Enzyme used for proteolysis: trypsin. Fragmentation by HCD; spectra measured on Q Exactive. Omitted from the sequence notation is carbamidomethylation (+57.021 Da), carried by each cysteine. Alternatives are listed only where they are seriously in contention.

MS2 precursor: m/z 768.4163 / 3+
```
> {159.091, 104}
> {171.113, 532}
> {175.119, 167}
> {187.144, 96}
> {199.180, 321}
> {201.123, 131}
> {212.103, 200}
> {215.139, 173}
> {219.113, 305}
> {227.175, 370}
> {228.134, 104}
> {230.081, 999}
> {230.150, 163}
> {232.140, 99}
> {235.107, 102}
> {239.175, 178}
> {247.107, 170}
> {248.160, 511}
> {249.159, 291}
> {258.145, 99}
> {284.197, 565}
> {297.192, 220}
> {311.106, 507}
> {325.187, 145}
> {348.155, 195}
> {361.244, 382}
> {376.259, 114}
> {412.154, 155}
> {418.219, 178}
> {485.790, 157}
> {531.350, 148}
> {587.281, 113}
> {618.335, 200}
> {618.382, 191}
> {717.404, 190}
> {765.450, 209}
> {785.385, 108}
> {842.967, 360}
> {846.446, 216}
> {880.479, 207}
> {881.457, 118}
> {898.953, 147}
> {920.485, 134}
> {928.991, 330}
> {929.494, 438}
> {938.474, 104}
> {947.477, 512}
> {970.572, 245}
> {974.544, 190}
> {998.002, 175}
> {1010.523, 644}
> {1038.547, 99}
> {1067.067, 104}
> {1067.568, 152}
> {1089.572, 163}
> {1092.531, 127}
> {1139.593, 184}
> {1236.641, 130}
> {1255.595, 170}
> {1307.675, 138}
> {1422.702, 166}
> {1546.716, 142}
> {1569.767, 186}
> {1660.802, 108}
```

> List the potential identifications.
GLIYGDYRLLTSADFSGILTK [very high]

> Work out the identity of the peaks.
b2: 171.113
y2-H2O: 230.150
y2: 248.160
internal SGI: 258.145
b3: 284.197
y3: 361.244
y5: 531.350
y12-NH3(2+): 618.335
y6: 618.382
y7: 765.450
y15(2+): 842.967
y8: 880.479
y17-NH3(2+): 920.485
y17(2+): 928.991
y17(2+) 13C: 929.494
b8: 938.474
y18(2+): 1010.523
y10: 1038.547
y19(2+): 1067.067
y19(2+) 13C: 1067.568
y11: 1139.593
Probable second peptide in the scan: YM[+15.9949]TPGGIFDAFDKEVTVWGR [z=3] - y1 175.119, y2 232.140, b2 311.106, b3 412.154, y3 418.219, y6 717.404, y7 846.446, y8 974.544, y9 1089.572, y10 1236.641, y11 1307.675, y12 1422.702, y13 1569.767